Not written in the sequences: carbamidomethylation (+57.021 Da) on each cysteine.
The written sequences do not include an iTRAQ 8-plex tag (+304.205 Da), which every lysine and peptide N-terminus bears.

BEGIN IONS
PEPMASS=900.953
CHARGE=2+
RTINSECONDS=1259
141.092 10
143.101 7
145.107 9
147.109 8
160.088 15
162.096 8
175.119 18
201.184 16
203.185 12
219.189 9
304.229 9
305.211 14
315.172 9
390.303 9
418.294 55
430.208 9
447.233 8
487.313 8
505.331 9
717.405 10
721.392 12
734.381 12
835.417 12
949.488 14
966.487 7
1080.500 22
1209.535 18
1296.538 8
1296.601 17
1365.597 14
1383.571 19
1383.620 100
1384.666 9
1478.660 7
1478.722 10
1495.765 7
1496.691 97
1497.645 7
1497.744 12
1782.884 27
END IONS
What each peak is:
y1 175.119
y4 447.233
y7 734.381
y8 835.417
y9 949.488
y10 1080.500
y11 1209.535
y12 1296.601
y13 1383.620
b1 418.294
b2 505.331
b4 721.392
b6 966.487
y3-H2O 315.172
y4-NH3 430.208
y13-H2O 1365.597
b2-H2O 487.313
a1 390.303
whole tag 305.211
Hits:
* LSSEMNTSTVNSAR, very strong, 99%
Modifications: only the fixed ones
Theoretical neutral mass: 1799.8990 Da
Explained intensity: 54%
Bond coverage: 9 of 13
Source protein: Lamin-B1 (Lmnb1, P14733)
Location: 278-291
Taxon: Mus musculus
Neutral mass: 1799.891 Da
Order not shown by the fragments: S8-V10, N11-A13

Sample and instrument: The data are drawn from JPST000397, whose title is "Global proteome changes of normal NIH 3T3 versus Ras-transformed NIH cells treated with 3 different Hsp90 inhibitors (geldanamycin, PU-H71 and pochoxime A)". The sample is from Mus musculus. Conditions of this sample: material: cultured fibroblast cells; time: 24 h treatment; medium: DMEM with 10% fetal bovine serum; mixed in run: normal NIH-3T3 and Ras-transformed NIH-3T3 cells treated with vehicle (DMSO), geldanamycin, PU-H71 or pochoxime A. Protein digestion was performed with trypsin. Instrument | TripleTOF 5600.